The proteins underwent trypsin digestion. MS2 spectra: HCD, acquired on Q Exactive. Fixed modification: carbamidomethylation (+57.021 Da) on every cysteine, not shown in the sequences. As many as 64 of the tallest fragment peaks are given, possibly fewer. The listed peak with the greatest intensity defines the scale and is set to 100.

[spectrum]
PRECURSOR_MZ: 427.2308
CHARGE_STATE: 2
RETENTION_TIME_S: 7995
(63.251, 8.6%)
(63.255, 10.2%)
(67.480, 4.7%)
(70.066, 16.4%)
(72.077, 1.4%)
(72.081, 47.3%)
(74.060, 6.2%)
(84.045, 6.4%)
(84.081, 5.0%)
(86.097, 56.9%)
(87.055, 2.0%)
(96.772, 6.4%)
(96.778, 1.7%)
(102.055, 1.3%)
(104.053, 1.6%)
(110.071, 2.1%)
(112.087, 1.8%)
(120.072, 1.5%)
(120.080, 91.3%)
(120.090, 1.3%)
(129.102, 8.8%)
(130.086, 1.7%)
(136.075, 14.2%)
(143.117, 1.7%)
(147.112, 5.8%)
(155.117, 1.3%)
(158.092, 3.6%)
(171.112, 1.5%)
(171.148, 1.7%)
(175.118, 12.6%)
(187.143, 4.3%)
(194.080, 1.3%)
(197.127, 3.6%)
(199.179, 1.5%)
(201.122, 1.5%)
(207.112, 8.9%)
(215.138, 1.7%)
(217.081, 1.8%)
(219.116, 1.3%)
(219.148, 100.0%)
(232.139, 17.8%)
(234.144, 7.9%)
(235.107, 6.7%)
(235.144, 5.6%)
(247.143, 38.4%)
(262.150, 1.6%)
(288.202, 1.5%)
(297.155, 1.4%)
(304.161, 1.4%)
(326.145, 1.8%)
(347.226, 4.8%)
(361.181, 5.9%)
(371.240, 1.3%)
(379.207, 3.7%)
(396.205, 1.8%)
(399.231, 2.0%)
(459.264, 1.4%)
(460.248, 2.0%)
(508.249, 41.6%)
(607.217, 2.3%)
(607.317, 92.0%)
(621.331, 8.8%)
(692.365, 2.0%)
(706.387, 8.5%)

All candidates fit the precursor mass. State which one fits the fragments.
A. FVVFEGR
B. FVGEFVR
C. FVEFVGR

The answer is FVVFEGR, option A. Match counts for b and y ions: 8 for A, 5 for B and 6 for C.

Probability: 99%
Ions assigned: imm(V) = 72.081, imm(E-18) = 84.045, imm(E) = 102.055, imm(R-17) = 112.087, imm(F) = 120.080, y1-17 = 158.092, y1 = 175.118, a2 = 219.148, y2 = 232.139, b2 = 247.143, y5^2 = 304.161, y3 = 361.181, y4 = 508.249, y5 = 607.317, y6 = 706.387